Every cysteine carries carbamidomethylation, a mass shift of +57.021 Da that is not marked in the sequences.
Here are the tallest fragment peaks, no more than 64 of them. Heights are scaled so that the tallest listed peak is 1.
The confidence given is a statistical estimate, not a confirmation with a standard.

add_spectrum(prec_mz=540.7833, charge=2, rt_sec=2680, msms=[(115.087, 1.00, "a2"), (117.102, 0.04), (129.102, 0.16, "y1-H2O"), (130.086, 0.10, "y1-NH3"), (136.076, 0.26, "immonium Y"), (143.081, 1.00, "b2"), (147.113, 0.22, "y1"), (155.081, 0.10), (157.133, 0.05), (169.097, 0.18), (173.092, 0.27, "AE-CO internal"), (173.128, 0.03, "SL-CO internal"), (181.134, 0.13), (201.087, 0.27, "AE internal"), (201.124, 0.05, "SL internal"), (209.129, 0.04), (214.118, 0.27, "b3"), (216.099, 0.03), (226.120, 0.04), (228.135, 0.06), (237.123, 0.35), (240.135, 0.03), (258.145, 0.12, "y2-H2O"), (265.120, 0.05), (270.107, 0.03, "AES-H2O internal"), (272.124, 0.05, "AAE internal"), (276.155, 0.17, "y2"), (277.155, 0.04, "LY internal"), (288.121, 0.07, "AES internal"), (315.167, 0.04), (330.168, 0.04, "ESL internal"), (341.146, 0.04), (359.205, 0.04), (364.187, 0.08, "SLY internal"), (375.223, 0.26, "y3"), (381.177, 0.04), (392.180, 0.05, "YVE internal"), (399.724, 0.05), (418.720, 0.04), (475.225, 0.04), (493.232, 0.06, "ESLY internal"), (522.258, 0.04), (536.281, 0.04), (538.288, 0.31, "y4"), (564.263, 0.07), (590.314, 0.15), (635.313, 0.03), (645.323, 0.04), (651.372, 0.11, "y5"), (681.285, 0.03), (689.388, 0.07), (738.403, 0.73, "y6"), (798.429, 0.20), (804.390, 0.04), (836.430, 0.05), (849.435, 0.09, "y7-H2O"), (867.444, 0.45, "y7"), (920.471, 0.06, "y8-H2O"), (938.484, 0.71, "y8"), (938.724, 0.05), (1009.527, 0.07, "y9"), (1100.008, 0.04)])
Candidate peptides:
1) AAAESLYVEK (99%)
PTMs: none
Calculated monoisotopic mass: 1079.5499 Da
Precursor mass error: +2.0 ppm
Intensity explained: 76%
Protein match: Fructose-bisphosphate aldolase (RvY_13880, A0A1D1VR71)
Location: 365-374
Organism: Ramazzottius varieornatus
Observed mass: 1079.552 Da
Peptide ends: one end was not made by the enzyme

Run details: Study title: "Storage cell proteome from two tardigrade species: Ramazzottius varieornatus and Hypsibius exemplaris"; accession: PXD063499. The study's record names Ramazzottius varieornatus and Hypsibius exemplaris. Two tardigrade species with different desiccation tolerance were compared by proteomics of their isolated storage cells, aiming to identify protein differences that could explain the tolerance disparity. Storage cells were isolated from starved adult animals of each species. Sample details: material: storage cells; treatment: starved 48 h. Proteolysis: trypsin. The mass spectrometer used was Orbitrap Exploris 480, with HCD as the fragmentation method.